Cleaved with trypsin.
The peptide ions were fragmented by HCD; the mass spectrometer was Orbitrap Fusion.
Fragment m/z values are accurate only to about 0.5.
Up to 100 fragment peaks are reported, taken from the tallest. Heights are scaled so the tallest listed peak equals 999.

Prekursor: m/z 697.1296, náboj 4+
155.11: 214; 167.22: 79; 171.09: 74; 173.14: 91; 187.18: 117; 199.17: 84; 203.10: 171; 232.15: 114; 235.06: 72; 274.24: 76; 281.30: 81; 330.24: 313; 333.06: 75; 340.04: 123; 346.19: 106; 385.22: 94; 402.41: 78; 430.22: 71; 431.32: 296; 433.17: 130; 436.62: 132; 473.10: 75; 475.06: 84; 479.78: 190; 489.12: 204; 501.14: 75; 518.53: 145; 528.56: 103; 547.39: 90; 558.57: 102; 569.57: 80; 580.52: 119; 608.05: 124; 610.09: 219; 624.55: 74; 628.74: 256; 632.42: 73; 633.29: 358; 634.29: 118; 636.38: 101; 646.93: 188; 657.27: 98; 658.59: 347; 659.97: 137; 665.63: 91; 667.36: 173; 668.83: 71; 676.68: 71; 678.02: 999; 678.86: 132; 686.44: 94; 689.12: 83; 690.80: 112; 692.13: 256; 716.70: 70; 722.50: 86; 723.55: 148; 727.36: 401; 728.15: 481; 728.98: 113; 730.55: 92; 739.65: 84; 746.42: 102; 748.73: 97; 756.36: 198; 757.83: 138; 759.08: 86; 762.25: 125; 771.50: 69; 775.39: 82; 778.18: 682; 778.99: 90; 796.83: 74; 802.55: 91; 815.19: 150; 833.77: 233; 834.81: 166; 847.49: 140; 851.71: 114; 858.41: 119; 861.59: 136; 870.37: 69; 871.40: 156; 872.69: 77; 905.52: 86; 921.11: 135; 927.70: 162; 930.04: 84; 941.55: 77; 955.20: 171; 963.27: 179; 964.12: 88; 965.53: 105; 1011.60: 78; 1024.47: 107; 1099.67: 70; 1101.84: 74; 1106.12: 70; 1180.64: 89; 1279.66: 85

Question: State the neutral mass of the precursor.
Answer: Evaluating 4 × (m/z − 1.00728) gives 2784.489 Da.

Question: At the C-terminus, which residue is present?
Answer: Residue: arginine (R).

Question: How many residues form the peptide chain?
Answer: Its length is 27 residues.

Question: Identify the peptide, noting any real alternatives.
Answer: VMVVFDAVADALTVVTPVRPTDGVSAR [almost certain]

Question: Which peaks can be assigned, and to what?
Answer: 333.06: y3, 167.22: y3^2, 489.12: y5, 802.55: y8, 678.02: y13^2, 727.36: y14^2, 778.18: y15^2, 870.37: y17^2, 927.70: y18^2, 963.27: y19^2, 330.24: b3, 762.25: b7, 716.70: b14^2, 941.55: y9-NH3, 668.83: y13-H2O^2, 203.10: a2

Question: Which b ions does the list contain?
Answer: b3, b7 and b14.

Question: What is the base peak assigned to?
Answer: Peak at m/z 678.02, assigned y13^2: the last 13 residues (VTPVRPTDGVSAR), charge 2+.

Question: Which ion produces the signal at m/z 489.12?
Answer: The annotation at m/z 489.12 is y5, which stands for the last 5 residues (GVSAR), charge 1+.